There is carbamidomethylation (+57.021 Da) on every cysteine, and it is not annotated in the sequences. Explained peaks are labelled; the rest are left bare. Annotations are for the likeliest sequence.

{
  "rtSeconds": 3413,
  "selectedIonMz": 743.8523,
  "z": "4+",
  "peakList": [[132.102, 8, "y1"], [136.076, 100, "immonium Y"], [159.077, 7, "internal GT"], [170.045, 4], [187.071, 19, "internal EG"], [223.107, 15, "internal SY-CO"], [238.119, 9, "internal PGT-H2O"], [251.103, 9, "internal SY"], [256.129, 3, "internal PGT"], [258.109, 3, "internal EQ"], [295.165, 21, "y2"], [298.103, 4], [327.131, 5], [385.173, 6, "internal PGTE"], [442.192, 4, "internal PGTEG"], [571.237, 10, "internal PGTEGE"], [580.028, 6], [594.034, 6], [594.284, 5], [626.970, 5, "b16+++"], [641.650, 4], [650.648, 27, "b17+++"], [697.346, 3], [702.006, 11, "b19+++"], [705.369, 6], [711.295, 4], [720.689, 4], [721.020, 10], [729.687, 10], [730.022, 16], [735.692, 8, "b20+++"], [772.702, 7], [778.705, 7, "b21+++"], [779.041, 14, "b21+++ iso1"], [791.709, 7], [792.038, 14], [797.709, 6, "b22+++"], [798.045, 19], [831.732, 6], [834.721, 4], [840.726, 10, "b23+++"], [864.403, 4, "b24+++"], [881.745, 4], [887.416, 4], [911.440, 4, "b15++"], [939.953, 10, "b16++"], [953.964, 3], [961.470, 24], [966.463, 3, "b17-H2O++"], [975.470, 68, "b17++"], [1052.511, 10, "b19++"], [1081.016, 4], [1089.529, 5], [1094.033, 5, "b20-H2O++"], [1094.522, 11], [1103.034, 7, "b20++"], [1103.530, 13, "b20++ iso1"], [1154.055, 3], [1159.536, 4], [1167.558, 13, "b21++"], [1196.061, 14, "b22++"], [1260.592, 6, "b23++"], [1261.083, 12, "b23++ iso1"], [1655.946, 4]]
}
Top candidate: DTYKTEQRSRLGQEEGAPGTEGEASYL
Est. probability: 0.90
Mods: none
Chemical formula: C124H194N36O49
Precursor error: +0.2 ppm
Matched intensity: 69%
Cleavages seen: 11 of 26
Observed mass: 2971.380 Da
Order taken from the database: D1-E15, P18-G19

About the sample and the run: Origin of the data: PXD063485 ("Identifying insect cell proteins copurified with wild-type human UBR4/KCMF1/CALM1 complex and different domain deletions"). Sample organism: Trichoplusia ni. Human UBR4/KCMF1/CALM1 E4 ubiquitin ligase complexes (wild type and deletions of the KCMF1 ZZ-DZB domain, the UBR4 BS2 domain or the UBR4 UBL domain) were purified from insect cells. LC-MS identified insect proteins that copurify with the complexes, looking for proteins lost on domain deletion. Digests with three proteases were used to map the native N-termini of the copurified proteins. Each run is a combined search result covering several complex variants. Recorded for this sample: strain: High Five cells; material: purified recombinant human UBR4/KCMF1/CALM1 complex with copurified insect proteins; extract: HisTrap affinity and size-exclusion purification. The proteins underwent Asp-N digestion. Setup: Orbitrap Exploris 480, HCD.